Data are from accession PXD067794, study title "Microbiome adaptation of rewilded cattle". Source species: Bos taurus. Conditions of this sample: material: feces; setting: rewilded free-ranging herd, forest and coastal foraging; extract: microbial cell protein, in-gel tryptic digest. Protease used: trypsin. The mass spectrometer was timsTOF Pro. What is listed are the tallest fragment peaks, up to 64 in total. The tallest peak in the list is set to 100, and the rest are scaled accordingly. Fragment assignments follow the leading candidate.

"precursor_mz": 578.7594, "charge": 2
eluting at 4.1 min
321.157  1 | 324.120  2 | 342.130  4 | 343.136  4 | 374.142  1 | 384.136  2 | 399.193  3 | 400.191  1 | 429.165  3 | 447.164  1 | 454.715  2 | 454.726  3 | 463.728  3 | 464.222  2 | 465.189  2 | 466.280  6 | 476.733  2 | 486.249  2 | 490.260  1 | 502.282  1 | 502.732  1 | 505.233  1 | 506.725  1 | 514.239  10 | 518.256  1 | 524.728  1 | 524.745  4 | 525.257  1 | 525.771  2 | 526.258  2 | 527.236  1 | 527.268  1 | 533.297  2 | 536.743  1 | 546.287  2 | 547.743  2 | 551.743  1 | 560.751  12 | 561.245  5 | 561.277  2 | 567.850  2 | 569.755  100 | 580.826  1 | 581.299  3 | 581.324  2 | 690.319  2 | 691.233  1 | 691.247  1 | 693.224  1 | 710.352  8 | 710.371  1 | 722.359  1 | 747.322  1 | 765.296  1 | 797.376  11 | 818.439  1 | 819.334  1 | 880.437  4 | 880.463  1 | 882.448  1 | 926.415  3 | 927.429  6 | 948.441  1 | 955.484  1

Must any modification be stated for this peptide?
Yes, it carries deamidation on Q1.

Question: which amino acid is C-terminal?
Arginine, i.e. R.

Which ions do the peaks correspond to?
466.280 = y3 +KYR, 581.299 = y4 +D, 710.352 = y5 +E, 797.376 = y6 +S, 399.193 = y6 2+, 926.415 = y7 +E, 514.239 = y8 2+ +T, 447.164 = b4, 691.247 = b6 +ED, 819.334 = b7 +K, 321.157 = y2-NH3, 454.715 = y7-H2O 2+, 505.233 = y8-H2O 2+, 342.130 = b3-H2O, 429.165 = b4-H2O, 569.755 = p-H2O 2+

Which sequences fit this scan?
1) Q(+0.98)TESEDKYR (99%)

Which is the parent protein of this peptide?
Ig-like domain-containing protein (A0AAA9T0J6), residues 231 to 239; number of other genes with the same peptide: 1.